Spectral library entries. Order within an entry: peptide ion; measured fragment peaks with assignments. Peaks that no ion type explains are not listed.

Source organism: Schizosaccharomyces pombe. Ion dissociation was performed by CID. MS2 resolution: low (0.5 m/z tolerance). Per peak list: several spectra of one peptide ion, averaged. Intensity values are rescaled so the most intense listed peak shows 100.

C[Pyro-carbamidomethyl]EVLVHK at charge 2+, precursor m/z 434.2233
129.10 5 y1-H2O
130.10 6 y1-NH3
147.10 11 y1
245.20 11 a2
266.20 30 y2-H2O
273.10 7 b2
284.20 31 y2
298.30 28 y5^2+
344.10 13 a3
365.30 15 y3-H2O
372.10 57 b3
373.00 6 b3 M+1
383.30 61 y3
384.30 8 y3 M+1
425.00 100 precursor-H2O^2+
485.30 41 b4
486.20 6 b4 M+1
496.40 76 y4
497.50 14 y4 M+1
584.50 11 b5
595.60 15 y5
596.40 6 y5 M+1
721.30 32 b6
722.40 5 b6 M+1
Confidence: confident

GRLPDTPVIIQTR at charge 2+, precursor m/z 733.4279
310.30 3 b3-NH3
327.30 5 b3
404.40 3 y3
517.40 5 y4
539.30 95 b5
540.30 15 b5 M+1
570.40 2 y10^2+
622.40 3 b6-H2O
630.40 4 y5
640.30 6 b6
826.60 24 y7
827.60 8 y7 M+1
836.40 6 b8
837.50 2 b8 M+1
909.50 4 y8-H2O
921.60 3 a9
927.50 100 y8
928.50 33 y8 M+1
949.60 11 b9
950.70 3 b9 M+1
1034.70 3 a10
1042.60 3 y9
1043.60 3 y9 M+1
1062.60 10 b10
1063.60 4 b10 M+1
1139.70 20 y10
1140.50 11 y10 M+1
1190.70 4 b11
1252.80 10 y11
1253.80 5 y11 M+1
Confidence: confident

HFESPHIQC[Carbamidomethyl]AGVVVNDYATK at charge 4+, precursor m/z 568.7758
405.80 14 y7^2+
455.40 21 y8^2+ or b12^3+
482.30 3 y4
488.40 25 b13^3+
521.40 32 b14^3+
597.30 7 y5
633.00 23 b11^2+
682.50 100 b12^2+
711.30 44 y6
712.40 8 y6 M+1
732.00 88 b13^2+
810.40 24 y7
811.40 6 y7 M+1
909.40 7 y8
Confidence: confident